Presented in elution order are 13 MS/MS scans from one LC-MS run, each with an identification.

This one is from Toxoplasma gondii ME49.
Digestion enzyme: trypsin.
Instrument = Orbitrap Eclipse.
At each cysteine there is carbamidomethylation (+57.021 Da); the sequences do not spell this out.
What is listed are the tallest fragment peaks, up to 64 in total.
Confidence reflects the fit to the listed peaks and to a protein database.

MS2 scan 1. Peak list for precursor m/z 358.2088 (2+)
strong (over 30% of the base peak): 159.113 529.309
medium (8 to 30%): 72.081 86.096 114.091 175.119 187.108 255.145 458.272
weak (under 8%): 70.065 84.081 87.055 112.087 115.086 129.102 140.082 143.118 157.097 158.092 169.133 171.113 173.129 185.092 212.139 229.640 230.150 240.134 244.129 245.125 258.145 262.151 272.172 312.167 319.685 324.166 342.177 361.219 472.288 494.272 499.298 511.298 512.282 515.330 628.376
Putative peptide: SVGLSPR, highly likely
Chemical formula: C30H54N10O10; Observed mass: 714.403 Da
Assigned peaks:
y1 175.119
y2 272.172
y4 472.288
y5 529.309
y6 628.376
b2 187.108
b3 244.129
y1-NH3 158.092
y2-NH3 255.145
y3-NH3 342.177
y5-H2O 511.298
y5-NH3 512.282
a2 159.113
int VG-CO 129.102
int GL-CO 143.118
int VG 157.097
int GL 171.113
int SP 185.092
int GLS-H2O 240.134
int GLS 258.145
P immonium 70.065
V immonium 72.081
L/I immonium 86.096
R-NH3 immonium 112.087

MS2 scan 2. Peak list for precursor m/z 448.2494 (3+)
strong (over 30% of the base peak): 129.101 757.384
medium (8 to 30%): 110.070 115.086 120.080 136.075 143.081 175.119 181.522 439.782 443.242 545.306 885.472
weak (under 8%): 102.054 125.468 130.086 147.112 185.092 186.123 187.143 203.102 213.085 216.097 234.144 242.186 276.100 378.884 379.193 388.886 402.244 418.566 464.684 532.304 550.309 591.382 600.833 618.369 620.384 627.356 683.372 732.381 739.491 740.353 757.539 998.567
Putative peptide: AATTLKPDLQER, almost certain
Chemical formula: C57H99N17O20; Observed mass: 1341.726 Da
Assigned peaks:
y1 175.119
y4 545.306
y6 757.384
y6^2 379.193
y7 885.472
y7^2 443.242
y8 998.567
y9^2 550.309
y10^2 600.833
b2 143.081
y6-NH3 740.353
a2 115.086
int PD-CO 185.092
int TT 203.102
int PD 213.085
int LK 242.186
E immonium 102.054

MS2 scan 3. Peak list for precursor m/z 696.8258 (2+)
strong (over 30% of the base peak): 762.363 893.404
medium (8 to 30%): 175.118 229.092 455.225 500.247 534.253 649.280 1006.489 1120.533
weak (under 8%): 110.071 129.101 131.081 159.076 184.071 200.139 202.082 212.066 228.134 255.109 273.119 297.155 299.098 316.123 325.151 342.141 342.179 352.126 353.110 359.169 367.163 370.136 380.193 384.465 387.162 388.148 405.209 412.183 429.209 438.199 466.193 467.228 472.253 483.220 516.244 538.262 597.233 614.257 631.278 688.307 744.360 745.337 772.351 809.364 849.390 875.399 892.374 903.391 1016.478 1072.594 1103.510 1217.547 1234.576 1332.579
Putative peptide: ASNNLMLDETER, almost certain
Chemical formula: C55H93N17O23S; Observed mass: 1391.637 Da
Assigned peaks:
y1 175.118
y3 405.209
y4 534.253
y5 649.280
y6 762.363
y7 893.404
y8 1006.489
y9 1120.533
y10 1234.576
b2 159.076
b3 273.119
b4 387.162
b5 500.247
y4-H2O 516.244
y6-NH3 745.337
y7-H2O 875.399
y7-H2O^2 438.199
y9-NH3 1103.510
y10-NH3 1217.547
b3-H2O 255.109
b4-NH3 370.136
b5-NH3 483.220
b6-NH3 614.257
a2 131.081
a4 359.169
a5 472.253
precursor-NH3^2 688.307
int SN-H2O 184.071
int NL-CO 200.139
int SN 202.082
int NL 228.134
int NN 229.092
int SNN 316.123
int NNL 342.179
int SNNL 429.209

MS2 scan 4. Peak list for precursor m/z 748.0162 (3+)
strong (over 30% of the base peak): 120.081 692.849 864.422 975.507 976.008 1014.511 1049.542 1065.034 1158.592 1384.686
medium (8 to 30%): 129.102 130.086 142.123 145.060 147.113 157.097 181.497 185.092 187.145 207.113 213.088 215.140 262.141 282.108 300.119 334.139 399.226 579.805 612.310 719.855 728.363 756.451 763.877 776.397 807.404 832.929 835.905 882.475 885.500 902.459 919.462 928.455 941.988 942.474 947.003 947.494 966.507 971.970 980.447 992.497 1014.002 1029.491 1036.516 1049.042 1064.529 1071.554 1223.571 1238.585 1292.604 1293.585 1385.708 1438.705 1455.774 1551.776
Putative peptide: SPDSGAGGSAAPESGEEGRWPLK, almost certain
Chemical formula: C94H144N28O36; Observed mass: 2241.027 Da
Assigned peaks:
y1 147.113
y6 756.451
y7 885.500
y9 1071.554
y10 1158.592
y10^2 579.805
y12 1384.686
y12^2 692.849
y13^2 728.363
y14^2 763.877
y15^2 807.404
y16^2 835.905
y17^2 864.422
y19^2 928.455
y20^2 971.970
y21^2 1029.491
b2 185.092
b3 300.119
y1-H2O 129.102
y1-NH3 130.086
y13-NH3 1438.705
y13-NH3^2 719.855
y19-H2O^2 919.462
b3-H2O 282.108
a2 157.097

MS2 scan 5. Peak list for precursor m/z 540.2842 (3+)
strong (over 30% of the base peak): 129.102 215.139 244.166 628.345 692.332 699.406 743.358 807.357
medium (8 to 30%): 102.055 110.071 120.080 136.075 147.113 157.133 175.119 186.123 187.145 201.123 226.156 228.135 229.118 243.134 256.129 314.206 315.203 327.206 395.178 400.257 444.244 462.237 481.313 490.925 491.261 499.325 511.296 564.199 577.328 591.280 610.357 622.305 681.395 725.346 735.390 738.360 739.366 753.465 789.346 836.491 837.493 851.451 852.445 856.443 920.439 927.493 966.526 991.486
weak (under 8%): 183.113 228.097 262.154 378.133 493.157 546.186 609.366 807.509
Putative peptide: GKTLVEALDTM(+15.99)EAPK, almost certain
Chemical formula: C69H119N17O25S; Observed mass: 1617.831 Da
Assigned peaks:
y1 147.113
y2 244.166
y3 315.203
y4 444.244
y5 591.280
y6 692.332
y7 807.357
y8 920.439
y9 991.486
b2 186.123
b4 400.257
b5 499.325
b7 699.406
y1-H2O 129.102
y2-H2O 226.156
y7-CH4SO 743.358
y7-H2O 789.346
y7-H2O^2 395.178
y8-CH4SO 856.443
b5-H2O 481.313
b6-H2O 610.357
b7-H2O 681.395
int TL-CO 187.145
int VE-CO 201.123
int TL 215.139
int VE 229.118
int TLV 314.206
int TM(+15.99)E 378.133
int DTM(+15.99)E 493.157
E immonium 102.055

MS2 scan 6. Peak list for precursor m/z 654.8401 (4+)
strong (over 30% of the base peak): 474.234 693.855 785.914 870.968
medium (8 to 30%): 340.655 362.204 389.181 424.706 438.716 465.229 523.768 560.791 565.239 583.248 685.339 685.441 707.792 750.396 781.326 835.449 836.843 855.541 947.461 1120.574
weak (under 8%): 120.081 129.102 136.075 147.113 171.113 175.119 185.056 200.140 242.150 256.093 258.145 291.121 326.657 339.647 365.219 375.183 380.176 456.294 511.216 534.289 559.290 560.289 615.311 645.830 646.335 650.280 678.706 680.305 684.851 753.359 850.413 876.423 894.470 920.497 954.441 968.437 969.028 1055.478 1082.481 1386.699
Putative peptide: GSHDSVPPVAVAIPGREEVNATASQK, highly likely
Chemical formula: C111H182N34O39; Observed mass: 2615.331 Da
Assigned peaks:
y1 147.113
y3 362.204
y5 534.289
y13 1386.699
y13^2 693.855
y14^2 750.396
y15^2 785.914
y17^2 870.968
y18^2 920.497
y19^2 969.028
y20^3 678.706
b6 583.248
b7 680.305
b7^2 340.655
b8^2 389.181
b9 876.423
b9^2 438.716
b10 947.461
b10^2 474.234
b11^2 523.768
b12^2 559.290
y1-H2O 129.102
y2-NH3 258.145
y13-H2O^2 684.851
y13-NH3^2 685.339
b6-H2O 565.239
b8-H2O^2 380.176
b10-H2O^2 465.229
int VA 171.113
int AVA 242.150
int PPVA 365.219

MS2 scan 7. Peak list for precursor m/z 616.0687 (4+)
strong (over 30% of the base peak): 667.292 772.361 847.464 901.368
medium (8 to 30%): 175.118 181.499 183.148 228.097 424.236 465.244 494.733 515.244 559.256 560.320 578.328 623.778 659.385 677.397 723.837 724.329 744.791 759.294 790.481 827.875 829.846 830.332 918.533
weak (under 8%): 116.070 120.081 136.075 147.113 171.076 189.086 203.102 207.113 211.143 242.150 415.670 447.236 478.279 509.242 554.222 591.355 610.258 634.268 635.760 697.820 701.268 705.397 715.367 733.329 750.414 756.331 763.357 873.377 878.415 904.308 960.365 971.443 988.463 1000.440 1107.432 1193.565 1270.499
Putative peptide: EVVHIVLQPLSEEPTRPCSDR, almost certain
Chemical formula: C105H173N31O35S; Observed mass: 2460.246 Da
Assigned peaks:
y1 175.118
y5 634.268
y8 988.463
y8^2 494.733
y9^2 559.256
y10^2 623.778
y11^2 667.292
y12^2 723.837
y13^2 772.361
y13^3 515.244
b4 465.244
b5 578.328
b6 677.397
b7 790.481
b8 918.533
y8-NH3 971.443
y13-H2O^2 763.357
y14-NH3^2 827.875
b4-H2O 447.236
b5-H2O 560.320
b6-H2O 659.385
int PL-CO 183.148
int PL 211.143
int LQ 242.150

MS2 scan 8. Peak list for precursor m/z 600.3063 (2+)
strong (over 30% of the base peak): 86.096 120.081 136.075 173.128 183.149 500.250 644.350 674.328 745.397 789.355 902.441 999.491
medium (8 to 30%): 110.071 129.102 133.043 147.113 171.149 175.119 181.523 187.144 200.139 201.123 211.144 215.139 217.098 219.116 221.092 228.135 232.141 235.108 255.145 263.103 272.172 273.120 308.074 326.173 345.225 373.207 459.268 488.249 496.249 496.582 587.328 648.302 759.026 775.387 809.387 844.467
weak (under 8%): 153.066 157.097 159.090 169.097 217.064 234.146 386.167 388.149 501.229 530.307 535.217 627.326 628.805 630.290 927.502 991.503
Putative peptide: SIPLDWSEPR, almost certain
Chemical formula: C54H82N14O17; Observed mass: 1198.598 Da
Assigned peaks:
y1 175.119
y2 272.172
y4 488.249
y5 674.328
y6 789.355
y7 902.441
y8 999.491
y8^2 500.250
b2 201.123
y2-NH3 255.145
a2 173.128
int PLD 326.173
L/I immonium 86.096
W immonium 159.090

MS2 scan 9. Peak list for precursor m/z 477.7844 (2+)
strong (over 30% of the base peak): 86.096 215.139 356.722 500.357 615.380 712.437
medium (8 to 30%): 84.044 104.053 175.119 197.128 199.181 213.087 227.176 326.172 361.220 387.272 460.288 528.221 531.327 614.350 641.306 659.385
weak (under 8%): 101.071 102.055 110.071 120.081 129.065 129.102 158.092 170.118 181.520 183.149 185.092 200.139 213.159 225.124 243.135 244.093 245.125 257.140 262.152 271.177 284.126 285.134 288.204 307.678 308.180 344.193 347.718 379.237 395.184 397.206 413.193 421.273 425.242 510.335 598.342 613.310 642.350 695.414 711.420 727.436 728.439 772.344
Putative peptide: EIPDLVLR, almost certain
Chemical formula: C43H75N11O13; Observed mass: 953.554 Da
Assigned peaks:
y1 175.119
y2 288.204
y3 387.272
y4 500.357
y5 615.380
y6 712.437
y6^2 356.722
b2 243.135
y1-NH3 158.092
y2-NH3 271.177
y6-NH3 695.414
y6-H2O^2 347.718
b2-H2O 225.124
a1 102.055
a2 215.139
int PD-CO 185.092
int PD 213.087
int LV 213.159
int IPD 326.172
int PDLV 425.242
E-H2O immonium 84.044
L/I immonium 86.096
Another precursor seems to contribute: HFQDLMQAVVSR [z=3] - y2 262.152, b2 285.134, y3 361.220, b3 413.193, y4 460.288, b4 528.221, y5 531.327, b5 641.306, y6 659.385, b6 772.344

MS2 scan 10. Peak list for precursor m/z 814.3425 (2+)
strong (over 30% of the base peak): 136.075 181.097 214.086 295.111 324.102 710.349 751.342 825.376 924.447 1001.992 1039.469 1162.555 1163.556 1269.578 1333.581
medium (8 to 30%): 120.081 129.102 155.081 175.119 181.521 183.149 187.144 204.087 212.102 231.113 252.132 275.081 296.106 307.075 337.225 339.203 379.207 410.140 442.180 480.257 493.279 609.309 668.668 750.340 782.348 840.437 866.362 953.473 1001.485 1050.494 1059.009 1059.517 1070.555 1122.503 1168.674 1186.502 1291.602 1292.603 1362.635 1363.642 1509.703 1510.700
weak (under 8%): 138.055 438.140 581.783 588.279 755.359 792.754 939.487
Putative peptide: FM(+15.99)FM(+15.99)DVDTETGFR, almost certain
Chemical formula: C71H102N16O24S2; Observed mass: 1626.670 Da
Assigned peaks:
y1 175.119
y3 379.207
y4 480.257
y5 609.309
y6 710.349
y7 825.376
y8 924.447
y9 1039.469
y10 1186.502
y11 1333.581
b2 295.111
b3 442.180
y10-CH4SO 1122.503
y11-CH4SO 1269.578
b2-CH4SO 231.113
precursor-CH4SO^2 782.348
int FM(+15.99)D 410.140
F immonium 120.081
Another precursor seems to contribute: YCNPGPLQFAEPAKDYYYSR [z=3] - b2 324.102, y4 588.279, y5 751.342, y9 1162.555, y10 1291.602, y11 1362.635, y12 1509.703

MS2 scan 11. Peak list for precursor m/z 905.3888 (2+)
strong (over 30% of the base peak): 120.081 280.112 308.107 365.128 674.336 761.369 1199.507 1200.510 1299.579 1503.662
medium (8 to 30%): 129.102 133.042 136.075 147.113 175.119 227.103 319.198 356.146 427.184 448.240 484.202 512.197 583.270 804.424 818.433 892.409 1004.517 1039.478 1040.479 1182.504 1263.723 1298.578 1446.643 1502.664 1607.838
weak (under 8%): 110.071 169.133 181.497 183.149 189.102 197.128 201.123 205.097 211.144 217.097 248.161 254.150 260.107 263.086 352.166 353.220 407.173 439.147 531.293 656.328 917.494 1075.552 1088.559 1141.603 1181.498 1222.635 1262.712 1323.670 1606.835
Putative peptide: CFGFVCFMSPEEATK, almost certain
Chemical formula: C80H116N18O24S3; Observed mass: 1808.763 Da
Assigned peaks:
y1 147.113
y2 248.161
y3 319.198
y4 448.240
y6 674.336
y7 761.369
y8 892.409
y9 1039.478
y10 1199.507
y11 1298.578
y13 1502.664
b2 308.107
b3 365.128
b4 512.197
y1-H2O 129.102
y6-H2O 656.328
y10-H2O 1181.498
a1 133.042
a2 280.112
a4 484.202
int FG 205.097
int PE 227.103
int VC 260.107
int FGF 352.166
int PEE 356.146
int FVC 407.173
int PEEA 427.184
int CFM 439.147
F immonium 120.081

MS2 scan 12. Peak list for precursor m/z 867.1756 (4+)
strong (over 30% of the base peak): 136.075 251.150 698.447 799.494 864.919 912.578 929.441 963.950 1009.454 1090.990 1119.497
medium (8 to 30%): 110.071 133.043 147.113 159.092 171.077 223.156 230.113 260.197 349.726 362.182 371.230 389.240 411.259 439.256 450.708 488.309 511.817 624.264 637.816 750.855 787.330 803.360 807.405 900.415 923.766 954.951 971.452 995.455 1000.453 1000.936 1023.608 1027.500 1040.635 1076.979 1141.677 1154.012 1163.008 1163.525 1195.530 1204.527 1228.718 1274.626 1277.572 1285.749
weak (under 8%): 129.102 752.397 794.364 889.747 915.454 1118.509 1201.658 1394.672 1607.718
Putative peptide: HLEEDYLAFRPELDECYGSTQLTPLVELK, almost certain
Chemical formula: C155H237N37O51S; Observed mass: 3464.673 Da
Assigned peaks:
y1 147.113
y2 260.197
y3 389.240
y4 488.309
y6 698.447
y6^2 349.726
y7 799.494
y8 912.578
y9 1040.635
y10 1141.677
y11 1228.718
y12 1285.749
b2 251.150
b5 624.264
b6 787.330
b7 900.415
b7^2 450.708
b8 971.452
b9 1118.509
b10 1274.626
b10^2 637.816
b12^2 750.855
b13^2 807.405
b14^2 864.919
b15^2 929.441
b16^2 1009.454
b17^2 1090.990
b18^2 1119.497
b19^2 1163.008
b21^2 1277.572
b22^3 889.747
y1-H2O 129.102
y3-H2O 371.230
y9-NH3 1023.608
y9-H2O^2 511.817
b3-H2O 362.182
b16-H2O^2 1000.453
b16-NH3^2 1000.936
b19-H2O^2 1154.012
b20-H2O^2 1204.527
a2 223.156
int TQ 230.113
int TPLV 411.259
int PLVE 439.256
H immonium 110.071
C(cam) immonium 133.043
Y immonium 136.075

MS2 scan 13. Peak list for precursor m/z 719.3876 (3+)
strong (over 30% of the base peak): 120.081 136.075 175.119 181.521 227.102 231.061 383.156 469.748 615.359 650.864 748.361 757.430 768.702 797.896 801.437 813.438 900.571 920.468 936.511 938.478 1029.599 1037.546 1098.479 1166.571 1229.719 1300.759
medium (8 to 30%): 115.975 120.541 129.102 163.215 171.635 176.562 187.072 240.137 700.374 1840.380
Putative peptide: EGVDLENVATVELLEELKR, highly likely
Chemical formula: C93H158N24O34; Observed mass: 2155.141 Da
Assigned peaks:
y1 175.119
y8 1029.599
y10 1229.719
y10^2 615.359
y11 1300.759
y13^2 757.430
b2 187.072
y14-NH3^2 813.438
b4-H2O 383.156